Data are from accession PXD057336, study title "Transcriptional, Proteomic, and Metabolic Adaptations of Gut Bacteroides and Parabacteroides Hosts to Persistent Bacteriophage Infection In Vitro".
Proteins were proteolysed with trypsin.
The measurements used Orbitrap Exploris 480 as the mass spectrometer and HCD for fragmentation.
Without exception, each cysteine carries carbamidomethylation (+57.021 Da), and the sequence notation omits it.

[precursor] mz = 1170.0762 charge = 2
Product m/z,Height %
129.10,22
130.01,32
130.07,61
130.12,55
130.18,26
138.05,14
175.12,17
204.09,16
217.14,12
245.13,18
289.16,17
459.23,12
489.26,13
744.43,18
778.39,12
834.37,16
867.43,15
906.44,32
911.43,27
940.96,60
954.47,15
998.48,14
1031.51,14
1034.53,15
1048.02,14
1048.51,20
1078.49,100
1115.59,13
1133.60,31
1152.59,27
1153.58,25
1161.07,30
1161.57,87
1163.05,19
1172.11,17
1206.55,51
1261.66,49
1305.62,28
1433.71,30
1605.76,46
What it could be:
- IMVDFKGDKVQPFSTNNENR: 99%
PTMs: none
Calculated monoisotopic mass: 2338.1376 Da
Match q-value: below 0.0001
Observed mass: 2338.138 Da
Residues whose order the peaks leave open: I1-M2, G7-D8, P12-F13, S14-E18
Annotated peaks:
| m/z | ion |
|---|---|
| 175.12 | y1 +R |
| 289.16 | y2 +N |
| 834.37 | y7 |
| 1078.49 | y9 +PF |
| 1206.55 | y10 +Q |
| 1305.62 | y11 +V |
| 1433.71 | y12 +K |
| 1605.76 | y14 +GD |
| 867.43 | y15++ +K |
| 940.96 | y16++ +F |
| 998.48 | y17++ +D |
| 1048.02 | y18++ +V |
| 245.13 | b2 +IM |
| 459.23 | b4 +VD |
| 906.44 | b8 |
| 1034.53 | b9 +K |
| 1133.60 | b10 +V |
| 1261.66 | b11 +Q |
| 1115.59 | b10-H2O |
| 217.14 | a2 |
| 1161.07 | prec-H2O++ |
| 1161.57 | prec-NH3++ |